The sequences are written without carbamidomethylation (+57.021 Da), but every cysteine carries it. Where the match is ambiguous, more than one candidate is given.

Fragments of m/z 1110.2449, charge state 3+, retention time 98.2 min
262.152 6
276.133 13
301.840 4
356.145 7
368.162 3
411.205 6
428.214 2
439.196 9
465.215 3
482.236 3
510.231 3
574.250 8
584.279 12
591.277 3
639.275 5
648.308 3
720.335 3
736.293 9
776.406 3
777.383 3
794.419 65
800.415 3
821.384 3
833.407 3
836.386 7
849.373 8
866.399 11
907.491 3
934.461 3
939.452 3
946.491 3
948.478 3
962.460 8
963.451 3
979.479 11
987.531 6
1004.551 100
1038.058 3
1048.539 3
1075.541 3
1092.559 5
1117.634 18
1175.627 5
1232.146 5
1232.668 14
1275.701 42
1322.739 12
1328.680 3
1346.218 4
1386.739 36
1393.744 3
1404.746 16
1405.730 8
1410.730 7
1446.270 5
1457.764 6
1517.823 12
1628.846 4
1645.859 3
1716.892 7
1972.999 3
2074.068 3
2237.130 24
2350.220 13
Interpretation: AGFYAENLLLYTQQAQLEGTLPLPIGENHK (0.99)
Elemental formula: C152H234N38O46
Monoisotopic mass: 3327.7139 Da
Mass error: -0.3 ppm
Explained intensity: 77%
From protein: NmrA-like domain-containing protein (SMACR_07352, A0A8S8ZP32)
Position in protein: 158-187
Organism: Sordaria macrospora
Observed mass: 3327.713 Da
Order not shown by the fragments: A1-F3, N7-L8, G19-T20, P24-I25, G26-K30
Assignments: 276.133 is b(3) | 428.214 is int(AENL) | 439.196 is b(4) | 482.236 is a(5) | 510.231 is b(5) | 584.279 is y(5) | 639.275 is b(6) | 648.308 is int(PIGENH) | 736.293 is b(7)-17 | 776.406 is y(7)-18 | 777.383 is y(7)-17 | 794.419 is y(7) | 849.373 is b(8)-17 | 866.399 is b(8) | 907.491 is y(8) | 962.460 is b(9)-17 | 979.479 is b(9) | 987.531 is y(9)-17 | 1004.551 is y(9) | 1075.541 is b(10)-17 | 1092.559 is b(10) | 1117.634 is y(10) | 1175.627 is y(21)(2+) | 1232.146 is y(22)(2+) | 1275.701 is y(12) | 1386.739 is y(13)-18 | 1404.746 is y(13) | 1517.823 is y(14) | 1628.846 is y(15)-17 | 1645.859 is y(15) | 1716.892 is y(16) | 1972.999 is y(18) | 2074.068 is y(19) | 2237.130 is y(20) | 2350.220 is y(21)

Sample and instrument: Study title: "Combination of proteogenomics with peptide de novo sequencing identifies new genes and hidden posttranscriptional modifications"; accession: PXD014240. The analysed material came from Sordaria macrospora. Conditions of this sample: strain: R19027 (wild type); genotype: wild type; genome: PRJNA391581; material: mycelium; time: 7 days; medium: BMM liquid medium; method: trypsin digestion, pH 8. The proteins had been digested by trypsin.